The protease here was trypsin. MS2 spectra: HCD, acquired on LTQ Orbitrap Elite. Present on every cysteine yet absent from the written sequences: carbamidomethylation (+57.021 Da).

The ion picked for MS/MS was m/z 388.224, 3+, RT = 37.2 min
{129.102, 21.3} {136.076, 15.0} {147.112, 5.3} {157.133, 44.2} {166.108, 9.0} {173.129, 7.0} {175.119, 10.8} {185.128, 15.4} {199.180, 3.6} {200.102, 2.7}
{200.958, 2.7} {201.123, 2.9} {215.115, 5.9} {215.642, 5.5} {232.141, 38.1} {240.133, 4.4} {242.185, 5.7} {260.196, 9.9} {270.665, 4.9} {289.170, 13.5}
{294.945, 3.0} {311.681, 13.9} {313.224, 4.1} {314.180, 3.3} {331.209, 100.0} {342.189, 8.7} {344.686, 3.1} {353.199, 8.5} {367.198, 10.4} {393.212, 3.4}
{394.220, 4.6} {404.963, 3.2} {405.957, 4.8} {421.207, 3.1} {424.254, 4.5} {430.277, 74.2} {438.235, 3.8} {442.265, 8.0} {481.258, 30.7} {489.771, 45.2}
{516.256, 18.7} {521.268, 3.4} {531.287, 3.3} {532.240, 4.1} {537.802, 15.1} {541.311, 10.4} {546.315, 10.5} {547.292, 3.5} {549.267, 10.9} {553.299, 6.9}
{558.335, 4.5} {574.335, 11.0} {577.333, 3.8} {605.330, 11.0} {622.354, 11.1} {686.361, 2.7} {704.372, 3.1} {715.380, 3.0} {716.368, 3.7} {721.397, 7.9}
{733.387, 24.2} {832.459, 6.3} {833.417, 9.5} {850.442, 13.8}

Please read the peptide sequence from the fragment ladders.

The neutral mass calculated from the precursor m/z 388.224 and charge 3+ is 1161.650 Da.

y ladder, read from the C-terminal end, beginning with water plus a proton (19.018):
y1 175.119: +156.101 = R
y2 232.141: +57.022 = G
y3 331.209: +99.068 = V
y4 430.277: +99.068 = V
y5 558.335: +128.058 = Q
y6 721.397: +163.062 = Y
y7 850.442: +129.045 = E
The whole peptide (MH+) lies 312.22 above the last y ion, matching a gap consistent with R + R

For the b series, read from the N-terminus and start from a proton (1.007):
b2 185.128: +184.121 = maybe A + L/I; order not shown
b3 313.224: +128.096 = K
b4 442.265: +129.041 = E
b5 605.330: +163.065 = Y
b6 733.387: +128.057 = Q
b7 832.459: +99.072 = V
Delta (MH+ - H2O - last b): 312.19 = a gap consistent with R + R

Putting the steps together: {184.121}KEYQVVGR. This is not a full sequence.

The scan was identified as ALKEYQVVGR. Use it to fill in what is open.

Gap 184.121 -> AL (184.121)
Whole peptide: calculated 1161.651 Da, measured 1161.650.

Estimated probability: 99%
Matched peaks: 136.08 [immonium Y], 157.13 [a2], 166.11 [y3++], 175.12 [y1], 185.13 [b2], 215.12 [y2-NH3], 215.64 [y4++], 232.14 [y2], 242.19 [int(LK)], 313.22 [b3], 314.18 [y3-NH3], 331.21 [y3], 367.20 [b6++], 421.21 [int(KEY)], 424.25 [b4-H2O], 430.28 [y4], 442.27 [b4], 481.26 [y8-NH3++], 489.77 [y8++], 537.80 [y9-NH3++], 541.31 [y5-NH3], 546.32 [y9++], 549.27 [int(KEYQ)], 558.34 [y5], 577.33 [a5], 605.33 [b5], 704.37 [y6-NH3], 715.38 [b6-H2O], 716.37 [b6-NH3], 721.40 [y6], 733.39 [b6], 832.46 [b7], 833.42 [y7-NH3], 850.44 [y7]